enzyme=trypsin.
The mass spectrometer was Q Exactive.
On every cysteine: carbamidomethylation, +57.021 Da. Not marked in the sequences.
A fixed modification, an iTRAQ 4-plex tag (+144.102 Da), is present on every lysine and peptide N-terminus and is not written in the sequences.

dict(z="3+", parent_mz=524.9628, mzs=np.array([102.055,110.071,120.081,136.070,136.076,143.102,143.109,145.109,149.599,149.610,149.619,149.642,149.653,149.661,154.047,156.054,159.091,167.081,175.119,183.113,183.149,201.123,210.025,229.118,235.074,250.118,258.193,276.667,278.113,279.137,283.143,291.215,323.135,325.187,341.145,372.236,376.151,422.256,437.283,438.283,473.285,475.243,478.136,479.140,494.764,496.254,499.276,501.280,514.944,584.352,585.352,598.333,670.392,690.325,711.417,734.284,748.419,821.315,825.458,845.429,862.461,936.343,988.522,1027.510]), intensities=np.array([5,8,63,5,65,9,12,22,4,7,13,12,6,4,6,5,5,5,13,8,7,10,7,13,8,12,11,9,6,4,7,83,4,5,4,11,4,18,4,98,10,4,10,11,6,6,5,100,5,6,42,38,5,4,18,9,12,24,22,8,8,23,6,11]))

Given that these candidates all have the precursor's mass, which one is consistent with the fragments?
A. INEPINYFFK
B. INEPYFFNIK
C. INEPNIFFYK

A, which is INEPINYFFK.

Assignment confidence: probable
Assigned peaks: 102.055 is immonium E; 120.081 is immonium F; 136.076 is immonium Y; 145.109 is tag ion; 250.118 is NY-CO internal; 258.193 is b1; 278.113 is NY internal; 291.215 is y1; 323.135 is NEP-H2O internal; 325.187 is PIN internal; 341.145 is NEP internal; 372.236 is b2; 438.283 is y2; 473.285 is a3; 501.280 is b3; 585.352 is y3; 598.333 is b4; 711.417 is b5; 748.419 is y4; 825.458 is b6; 845.429 is y5-NH3; 862.461 is y5; 988.522 is b7